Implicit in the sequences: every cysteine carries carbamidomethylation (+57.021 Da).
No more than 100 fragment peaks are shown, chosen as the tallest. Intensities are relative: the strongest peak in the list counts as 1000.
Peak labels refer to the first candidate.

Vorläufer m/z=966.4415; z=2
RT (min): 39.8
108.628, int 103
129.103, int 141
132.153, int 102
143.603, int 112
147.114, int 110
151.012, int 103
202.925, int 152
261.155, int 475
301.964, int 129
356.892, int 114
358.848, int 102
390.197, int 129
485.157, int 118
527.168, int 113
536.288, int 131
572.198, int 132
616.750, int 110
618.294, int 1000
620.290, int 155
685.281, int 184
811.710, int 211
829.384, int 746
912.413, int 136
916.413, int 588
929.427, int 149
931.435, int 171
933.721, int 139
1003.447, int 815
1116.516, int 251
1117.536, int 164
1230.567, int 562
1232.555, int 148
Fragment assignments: y1 (147.11), y2 (261.16), y3 (390.20), y5 (618.29), y7 (829.38), y8 (916.41), y9 (1003.45), y10 (1116.52), y11 (1230.57), b9 (929.43), y1-H2O (129.10), b5-NH3 (485.16), b6-NH3 (572.20), b7-NH3 (685.28), b9-NH3 (912.41)
Call: N[Deamidated]GNTNSLNLSSPNPMENK
Est. probability: 0.60
Other contenders: NGN[Deamidated]TNSLNLSSPNPMENK - 0.25; NGNTN[Deamidated]SLNLSSPNPMENK - 0.10
Localization is not certain.
Protein match: Trinucleotide repeat-containing gene 6B protein (TNRC6B, Q9UPQ9); Observed mass: 1930.868 Da

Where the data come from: The sample was obtained from Homo sapiens. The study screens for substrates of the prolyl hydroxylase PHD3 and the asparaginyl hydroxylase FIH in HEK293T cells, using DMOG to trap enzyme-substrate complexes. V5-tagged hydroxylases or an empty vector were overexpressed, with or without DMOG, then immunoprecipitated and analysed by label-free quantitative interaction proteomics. Conditions of this sample: strain: HEK293T; medium: DMEM with 10% fetal calf serum and 2 mM glutamine; method: Q Exactive, HCD, label-free. Cleaved with trypsin. Precursors were fragmented using HCD.